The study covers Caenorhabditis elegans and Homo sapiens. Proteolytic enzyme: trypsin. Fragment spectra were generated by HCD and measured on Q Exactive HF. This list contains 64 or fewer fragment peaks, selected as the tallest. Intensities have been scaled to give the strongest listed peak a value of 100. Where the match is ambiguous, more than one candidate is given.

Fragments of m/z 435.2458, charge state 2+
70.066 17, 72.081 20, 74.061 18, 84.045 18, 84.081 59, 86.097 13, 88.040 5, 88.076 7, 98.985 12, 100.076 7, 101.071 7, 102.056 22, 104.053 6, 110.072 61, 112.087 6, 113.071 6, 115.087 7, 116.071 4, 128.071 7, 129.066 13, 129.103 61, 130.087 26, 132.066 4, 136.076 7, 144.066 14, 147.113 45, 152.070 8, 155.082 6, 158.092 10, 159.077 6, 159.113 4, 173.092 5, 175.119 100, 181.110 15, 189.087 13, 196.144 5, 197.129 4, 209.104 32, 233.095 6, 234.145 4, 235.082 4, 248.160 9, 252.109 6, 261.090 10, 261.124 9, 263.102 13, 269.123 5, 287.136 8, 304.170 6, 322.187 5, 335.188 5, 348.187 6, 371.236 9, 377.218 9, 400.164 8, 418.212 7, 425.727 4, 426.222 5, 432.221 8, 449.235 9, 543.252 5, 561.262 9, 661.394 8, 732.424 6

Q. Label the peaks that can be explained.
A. 147.113 y1, 234.145 y2, 348.187 y4, 449.235 y5, 661.394 y7, 732.424 y8, 209.104 b2, 322.187 b3, 129.103 y1-H2O, 130.087 y1-NH3, 181.110 a2, 72.081 V immonium, 74.061 T immonium, 84.081 K-NH3 immonium, 86.097 L/I immonium, 110.072 H immonium

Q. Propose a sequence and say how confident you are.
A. HAIVTGGSK
Conf.: 99%